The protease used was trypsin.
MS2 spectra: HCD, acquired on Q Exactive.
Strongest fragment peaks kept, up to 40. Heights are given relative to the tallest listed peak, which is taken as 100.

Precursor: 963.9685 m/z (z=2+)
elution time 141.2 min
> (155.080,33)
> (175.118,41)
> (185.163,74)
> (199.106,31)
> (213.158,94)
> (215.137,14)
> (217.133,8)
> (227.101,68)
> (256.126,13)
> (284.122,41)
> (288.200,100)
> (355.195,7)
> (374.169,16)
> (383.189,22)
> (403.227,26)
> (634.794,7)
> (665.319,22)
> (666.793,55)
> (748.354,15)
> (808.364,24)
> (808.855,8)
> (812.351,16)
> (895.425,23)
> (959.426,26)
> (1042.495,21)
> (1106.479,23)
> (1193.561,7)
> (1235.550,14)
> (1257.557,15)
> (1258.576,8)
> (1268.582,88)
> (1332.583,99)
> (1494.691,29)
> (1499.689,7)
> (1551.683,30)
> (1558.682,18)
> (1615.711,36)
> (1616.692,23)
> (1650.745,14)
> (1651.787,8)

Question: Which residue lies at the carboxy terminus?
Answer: Residue: arginine (R).

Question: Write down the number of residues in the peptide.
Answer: 16 residues long.

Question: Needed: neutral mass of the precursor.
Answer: Computed: 1925.922 Da. Method: (m/z − 1.00728) × 2.

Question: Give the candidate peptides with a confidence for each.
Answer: VLVGPEPEFFM[Oxidation]FDDIR, probability 99%

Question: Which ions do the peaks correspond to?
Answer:
288.200: y2
1332.583: y10
213.158: b2
1268.582: y10-CH4SO
185.163: a2
227.101: int(PE)
666.793: y10²⁺
284.122: int(GPE)
175.118: y1
1615.711: y13
155.080: int(GP)
199.106: int(PE-CO)
959.426: y7
403.227: y3
808.364: y13²⁺
1106.479: y8
895.425: y7-CH4SO
665.319: y5
383.189: int(VGPE)
1042.495: y8-CH4SO
1558.682: y12
812.351: y6
374.169: int(PEF)
748.354: y6-CH4SO
1235.550: y9
634.794: y10-CH4SO²⁺